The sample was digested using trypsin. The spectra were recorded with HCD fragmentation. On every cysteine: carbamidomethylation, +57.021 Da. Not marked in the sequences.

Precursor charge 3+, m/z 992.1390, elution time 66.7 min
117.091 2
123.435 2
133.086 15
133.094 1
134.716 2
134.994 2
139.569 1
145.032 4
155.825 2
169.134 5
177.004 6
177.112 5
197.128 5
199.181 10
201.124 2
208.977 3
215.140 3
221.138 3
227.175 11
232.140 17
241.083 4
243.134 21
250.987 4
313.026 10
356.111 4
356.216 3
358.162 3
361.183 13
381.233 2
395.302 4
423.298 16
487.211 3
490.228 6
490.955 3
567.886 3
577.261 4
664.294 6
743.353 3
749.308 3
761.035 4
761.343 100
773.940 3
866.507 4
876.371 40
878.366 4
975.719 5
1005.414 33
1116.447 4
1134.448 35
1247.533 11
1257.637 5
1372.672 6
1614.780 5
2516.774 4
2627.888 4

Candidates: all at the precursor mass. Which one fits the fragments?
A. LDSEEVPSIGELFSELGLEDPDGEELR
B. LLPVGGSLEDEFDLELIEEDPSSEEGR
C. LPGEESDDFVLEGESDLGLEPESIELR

B.

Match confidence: 0.99
Marked peaks:
761.343 y7
876.371 y8
1134.448 y10
1005.414 y9
243.134 int(LE)
232.140 y2
423.298 b4
361.183 y3
227.175 b2
1247.533 y11
199.181 a2
664.294 y6
490.228 y4
1372.672 b13
169.134 int(PV-CO)
1614.780 b15
197.128 int(PV)
1257.637 b12
395.302 a4
866.507 b9
577.261 y5
1116.447 y10-H2O
358.162 int(LED)
215.140 int(LE-CO)
356.216 int(LEL)
201.124 int(SL)